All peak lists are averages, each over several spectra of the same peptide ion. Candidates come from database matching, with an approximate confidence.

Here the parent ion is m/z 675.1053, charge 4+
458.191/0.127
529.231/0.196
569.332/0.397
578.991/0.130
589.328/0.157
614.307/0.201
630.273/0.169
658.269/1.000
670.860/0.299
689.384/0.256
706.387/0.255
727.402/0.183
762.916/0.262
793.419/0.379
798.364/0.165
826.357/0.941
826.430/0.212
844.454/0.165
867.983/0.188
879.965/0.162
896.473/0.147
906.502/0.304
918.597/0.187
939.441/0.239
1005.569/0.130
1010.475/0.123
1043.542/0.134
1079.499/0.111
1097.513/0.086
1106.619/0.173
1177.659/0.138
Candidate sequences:
- RDADAEPALASFLYATVLSHPSLPR [confident]
Mods: none; Chemical formula: C121H189N33O37; Calculated mass: 2696.3922 Da; Bonds covered: 16 of 24; Order not fixed by the main ion series: R1-D4, P7-A8, P21-R25
Peak labels:
- 458.191: b4
- 529.231: b5
- 569.332: y5
- 589.328: y11^2
- 630.273: a6
- 658.269: b6
- 670.860: y12^2
- 706.387: y6
- 727.402: y13^2
- 793.419: y7
- 798.364: a8
- 826.357: b8
- 844.454: y15^2
- 879.965: y16^2
- 906.502: y8
- 939.441: b9
- 1005.569: y9
- 1010.475: b10
- 1079.499: b11-H2O
- 1097.513: b11
- 1106.619: y10
- 1177.659: y11

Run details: Organism of origin: Zea mays. Note that fragmentation was by CID.